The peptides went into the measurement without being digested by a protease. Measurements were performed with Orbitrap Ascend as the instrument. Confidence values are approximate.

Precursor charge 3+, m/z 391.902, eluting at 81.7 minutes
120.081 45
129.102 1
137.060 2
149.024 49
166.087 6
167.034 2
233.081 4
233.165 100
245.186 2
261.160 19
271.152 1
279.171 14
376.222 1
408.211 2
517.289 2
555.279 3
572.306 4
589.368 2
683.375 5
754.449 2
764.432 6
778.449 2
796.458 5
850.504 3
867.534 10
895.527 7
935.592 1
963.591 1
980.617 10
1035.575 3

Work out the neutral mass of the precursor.
1172.684 Da. Working: subtract the proton mass 1.00728 from the m/z, then multiply by 3.

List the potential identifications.
1. RNHFKVLIF (confidence 99%)

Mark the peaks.
F immonium (120.081) | y1 (166.087) | y2-H2O (261.160) | b2 (271.152) | y2 (279.171) | b3 (408.211) | b4 (555.279) | b5 (683.375) | b6-H2O (764.432) | a7 (867.534) | b7 (895.527)

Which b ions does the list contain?
b2, b3, b4, b5 and b7.

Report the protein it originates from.
Caveolae-associated protein 2 (CAVIN2, O95810), residues 152 to 160.